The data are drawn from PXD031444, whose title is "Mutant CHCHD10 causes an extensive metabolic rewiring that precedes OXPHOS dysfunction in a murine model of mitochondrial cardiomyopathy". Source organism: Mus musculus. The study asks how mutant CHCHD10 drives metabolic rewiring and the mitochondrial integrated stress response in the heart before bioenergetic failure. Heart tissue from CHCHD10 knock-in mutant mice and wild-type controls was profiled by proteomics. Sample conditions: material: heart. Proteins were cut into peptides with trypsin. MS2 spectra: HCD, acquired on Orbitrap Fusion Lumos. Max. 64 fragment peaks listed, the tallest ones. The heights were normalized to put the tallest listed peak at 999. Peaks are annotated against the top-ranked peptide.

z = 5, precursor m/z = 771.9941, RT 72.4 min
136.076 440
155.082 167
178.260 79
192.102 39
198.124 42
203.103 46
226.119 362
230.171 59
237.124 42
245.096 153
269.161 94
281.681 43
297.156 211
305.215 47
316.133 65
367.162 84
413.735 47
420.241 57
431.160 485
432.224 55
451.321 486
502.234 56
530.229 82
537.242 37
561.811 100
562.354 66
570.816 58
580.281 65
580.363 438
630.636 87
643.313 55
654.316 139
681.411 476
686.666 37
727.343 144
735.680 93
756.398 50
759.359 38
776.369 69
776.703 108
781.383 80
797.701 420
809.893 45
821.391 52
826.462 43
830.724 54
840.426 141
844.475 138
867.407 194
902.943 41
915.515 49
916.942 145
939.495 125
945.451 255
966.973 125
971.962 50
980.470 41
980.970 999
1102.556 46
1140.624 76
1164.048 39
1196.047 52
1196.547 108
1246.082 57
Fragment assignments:
- 980.97: b15++
- 451.32: y1
- 431.16: internal PM[Oxidation]AD
- 681.41: y3
- 136.08: Y immonium
- 580.36: y2
- 797.70: b19+++
- 226.12: internal GAP
- 945.45: b14++
- 297.16: internal PGAA
- 867.41: b12++
- 155.08: internal PG
- 245.10: internal PM[Oxidation]
- 916.94: b13++
- 727.34: b3
- 840.43: b4
- 654.32: b15+++
- 844.48: y4
- 939.50: b5
- 1196.55: b19++ isotope
- 561.81: y8-H2O++
- 735.68: b17+++
- 630.64: b14+++
- 530.23: internal PM[Oxidation]ADV
- 781.38: b10++
- 1140.62: y8
- 562.35: y2-H2O
- 316.13: internal APM[Oxidation]
- 570.82: y8++
- 420.24: b1
- 643.31: internal PM[Oxidation]ADVI
- 830.72: b20+++
- 1196.05: b19++
- 971.96: b15-H2O++
- 915.52: y5
- 413.74: y4-H2O++
- 305.22: whole tag
- 1102.56: b6
- 809.89: b11++
- 281.68: y2-H2O++
- 826.46: y13++
- 759.36: b18+++
- 686.67: b16+++
Leading candidate: [TMTpro]-DC[Carbamidomethyl]FIVYQGHHGDVGAPM[Oxidation]ADVILPGAAYTEK[TMTpro] (confidence 99%)
Modifications: a TMTpro tag on the N-terminus, carbamidomethylation on C2, oxidation on M17 and a TMTpro tag on K30; Theoretical neutral mass: 3854.9257 Da; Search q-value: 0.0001; Source protein: NADH-ubiquinone oxidoreductase 75 kDa subunit, mitochondrial (Ndufs1, Q91VD9); Protein positions: 563-592; Species: Mus musculus; Neutral mass: 3854.934 Da